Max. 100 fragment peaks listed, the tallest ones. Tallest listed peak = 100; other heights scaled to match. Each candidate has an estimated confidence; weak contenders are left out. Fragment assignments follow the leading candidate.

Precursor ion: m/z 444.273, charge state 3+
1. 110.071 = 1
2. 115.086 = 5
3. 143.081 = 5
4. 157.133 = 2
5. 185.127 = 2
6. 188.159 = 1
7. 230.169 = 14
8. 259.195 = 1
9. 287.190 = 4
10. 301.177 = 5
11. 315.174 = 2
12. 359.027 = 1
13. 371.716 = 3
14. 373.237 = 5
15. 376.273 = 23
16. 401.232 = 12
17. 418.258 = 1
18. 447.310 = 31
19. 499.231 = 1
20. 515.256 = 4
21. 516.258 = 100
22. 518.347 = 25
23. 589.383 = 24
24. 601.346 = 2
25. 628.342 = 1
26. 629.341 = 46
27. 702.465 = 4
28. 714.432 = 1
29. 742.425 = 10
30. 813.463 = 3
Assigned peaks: y1 +K[TMT6plex] = 376.273, y2 +A = 447.310, y3 +A = 518.347, y4 +A = 589.383, y5 +I = 702.465, b1 +[TMT6plex]-G = 287.190, b2 +N = 401.232, b3 +D = 516.258, b4 +I = 629.341, b5 +I = 742.425, b6 +A = 813.463, b3-NH3 = 499.231, a1 = 259.195, a2 = 373.237, a4 = 601.346, a5 = 714.432, internal AA-CO = 115.086, internal AA = 143.081, internal IA-CO = 157.133, internal IA = 185.127, tag ion = 230.169
Possible sequences:
#1 [TMT6plex]-GNDIIAAAK[TMT6plex] (confidence 99%)
PTMs: a TMT 6/10/11-plex tag on the N-terminus and a TMT 6/10/11-plex tag on K9 | Elemental formula: C53[13C]8H105N13[15N]2O17 | Calculated monoisotopic mass: 1329.8022 Da | Share of listed intensity explained: 94% | Cleavages seen: 8 of 8

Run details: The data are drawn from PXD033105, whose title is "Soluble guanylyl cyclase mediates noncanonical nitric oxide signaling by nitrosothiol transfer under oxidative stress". The study's record names Mus musculus and Rattus norvegicus. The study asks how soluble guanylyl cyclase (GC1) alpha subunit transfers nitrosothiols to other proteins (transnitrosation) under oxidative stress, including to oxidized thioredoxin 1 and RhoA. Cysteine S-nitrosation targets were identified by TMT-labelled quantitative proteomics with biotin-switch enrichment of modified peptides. The digestion used trypsin. These spectra were measured on Q Exactive HF.